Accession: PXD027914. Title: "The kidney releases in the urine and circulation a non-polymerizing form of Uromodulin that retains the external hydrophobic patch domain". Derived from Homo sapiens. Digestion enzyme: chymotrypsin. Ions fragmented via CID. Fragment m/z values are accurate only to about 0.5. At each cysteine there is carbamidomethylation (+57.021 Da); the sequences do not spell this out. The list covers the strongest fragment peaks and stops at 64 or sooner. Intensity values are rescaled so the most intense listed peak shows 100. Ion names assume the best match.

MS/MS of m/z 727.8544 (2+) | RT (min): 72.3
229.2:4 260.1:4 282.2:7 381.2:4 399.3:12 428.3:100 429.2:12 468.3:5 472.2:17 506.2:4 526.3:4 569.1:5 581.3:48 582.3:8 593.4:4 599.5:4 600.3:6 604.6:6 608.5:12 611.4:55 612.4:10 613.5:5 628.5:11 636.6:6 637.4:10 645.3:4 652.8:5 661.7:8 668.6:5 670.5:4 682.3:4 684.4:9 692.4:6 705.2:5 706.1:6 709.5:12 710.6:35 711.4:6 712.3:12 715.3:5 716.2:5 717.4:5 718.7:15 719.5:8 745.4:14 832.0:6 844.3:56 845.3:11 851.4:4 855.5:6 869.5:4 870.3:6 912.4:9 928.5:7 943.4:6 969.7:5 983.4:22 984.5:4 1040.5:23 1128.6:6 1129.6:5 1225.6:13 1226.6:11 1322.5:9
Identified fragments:
mz,ion
472.2,y4+
600.3,y5+ +Q
844.3,y7+ +DE
943.4,y8+ +V
399.3,b4+
611.4,b6+ +LV
855.5,b8+ +DE
983.4,b9+ +Q
1322.5,b12+ +PLE
712.3,y6-NH3+
381.2,b4-H2O+
593.4,b6-H2O+
718.7,precursor-H2O++
612.4,b6+ isotope
845.3,y7+ isotope
984.5,b9+ isotope
Proposed peptides:
1) EAPTLVDEQPLEN: 99%
Calculated mass: 1453.6937 Da
Precursor mass error: +0.4 ppm
Explained intensity: 33%
Cleavages seen: 6 of 12
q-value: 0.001
Specificity: one end was not made by the enzyme
Order not shown by the fragments: E1-T4, D7-E8, P10-E12